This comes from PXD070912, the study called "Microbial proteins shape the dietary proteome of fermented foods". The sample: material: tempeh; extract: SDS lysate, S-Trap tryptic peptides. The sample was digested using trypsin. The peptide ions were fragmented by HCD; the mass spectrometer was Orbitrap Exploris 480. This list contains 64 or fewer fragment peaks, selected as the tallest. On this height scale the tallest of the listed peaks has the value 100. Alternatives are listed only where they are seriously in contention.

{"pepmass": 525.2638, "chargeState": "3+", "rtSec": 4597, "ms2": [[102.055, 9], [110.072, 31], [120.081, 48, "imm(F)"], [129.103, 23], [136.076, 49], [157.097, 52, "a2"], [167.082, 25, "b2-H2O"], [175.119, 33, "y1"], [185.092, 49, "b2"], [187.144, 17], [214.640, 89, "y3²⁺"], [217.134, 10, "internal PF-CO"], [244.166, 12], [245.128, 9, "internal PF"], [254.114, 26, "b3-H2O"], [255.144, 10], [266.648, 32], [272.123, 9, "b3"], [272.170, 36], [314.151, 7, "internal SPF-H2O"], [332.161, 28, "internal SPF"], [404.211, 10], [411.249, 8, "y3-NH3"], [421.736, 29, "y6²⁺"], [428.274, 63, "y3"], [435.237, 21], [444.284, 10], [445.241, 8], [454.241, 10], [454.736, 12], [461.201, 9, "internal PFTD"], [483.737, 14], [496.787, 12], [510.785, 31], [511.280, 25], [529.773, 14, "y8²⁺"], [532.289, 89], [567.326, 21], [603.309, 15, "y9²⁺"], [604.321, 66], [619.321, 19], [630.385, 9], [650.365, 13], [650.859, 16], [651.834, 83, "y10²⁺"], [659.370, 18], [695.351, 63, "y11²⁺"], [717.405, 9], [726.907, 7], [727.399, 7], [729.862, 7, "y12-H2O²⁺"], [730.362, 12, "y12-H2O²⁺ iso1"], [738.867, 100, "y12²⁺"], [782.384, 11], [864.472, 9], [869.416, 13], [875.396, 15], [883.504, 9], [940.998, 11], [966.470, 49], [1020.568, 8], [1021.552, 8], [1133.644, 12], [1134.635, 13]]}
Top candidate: PSSPFTDLWDPRR - 0.99
Modifications: none
Intensity explained: 50%
Bonds covered: 8 of 12
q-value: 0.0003
Precursor neutral mass: 1572.770 Da
Cleavage: one end was not made by the enzyme